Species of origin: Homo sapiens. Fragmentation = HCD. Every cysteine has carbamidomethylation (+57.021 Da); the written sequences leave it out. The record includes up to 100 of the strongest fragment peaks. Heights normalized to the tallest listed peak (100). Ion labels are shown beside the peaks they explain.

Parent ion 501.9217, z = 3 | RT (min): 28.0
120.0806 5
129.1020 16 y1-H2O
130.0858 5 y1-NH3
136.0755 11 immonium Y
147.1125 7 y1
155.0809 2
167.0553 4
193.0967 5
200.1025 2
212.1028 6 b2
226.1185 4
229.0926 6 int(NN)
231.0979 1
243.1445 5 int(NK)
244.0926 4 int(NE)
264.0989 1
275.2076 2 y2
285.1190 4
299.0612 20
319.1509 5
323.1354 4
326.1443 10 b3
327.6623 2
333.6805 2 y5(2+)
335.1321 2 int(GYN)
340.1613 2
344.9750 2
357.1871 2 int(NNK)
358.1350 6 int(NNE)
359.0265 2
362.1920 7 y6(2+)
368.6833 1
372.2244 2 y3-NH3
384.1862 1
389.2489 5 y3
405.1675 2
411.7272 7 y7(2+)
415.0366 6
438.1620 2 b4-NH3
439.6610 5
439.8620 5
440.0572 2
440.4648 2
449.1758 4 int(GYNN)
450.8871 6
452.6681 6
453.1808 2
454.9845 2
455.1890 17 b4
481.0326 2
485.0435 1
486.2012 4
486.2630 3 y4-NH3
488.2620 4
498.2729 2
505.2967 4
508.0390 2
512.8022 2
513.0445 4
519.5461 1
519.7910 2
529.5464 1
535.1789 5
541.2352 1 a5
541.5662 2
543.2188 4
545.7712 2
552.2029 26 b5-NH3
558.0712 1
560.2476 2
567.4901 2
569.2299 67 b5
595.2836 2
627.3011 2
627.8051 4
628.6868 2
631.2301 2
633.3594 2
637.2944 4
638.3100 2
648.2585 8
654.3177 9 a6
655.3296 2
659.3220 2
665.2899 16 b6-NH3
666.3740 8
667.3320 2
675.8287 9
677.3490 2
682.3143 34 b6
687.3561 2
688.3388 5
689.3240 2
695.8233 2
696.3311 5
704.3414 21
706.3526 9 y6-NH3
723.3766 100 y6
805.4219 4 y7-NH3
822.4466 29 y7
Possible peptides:
1. PNNENIVGYNNKK 0.99
Modified residues: none
Formula: C64H102N20O22
Theoretical neutral mass: 1502.7478 Da
Share of listed intensity explained: 64%
Bond coverage: 10 of 12
From protein: Pre-mRNA-processing-splicing factor 8 (PRPF8, Q6P2Q9)
Location: 1120-1132
Measured neutral mass: 1502.743 Da
Residues whose order the peaks leave open: P1-N2, Y9-N10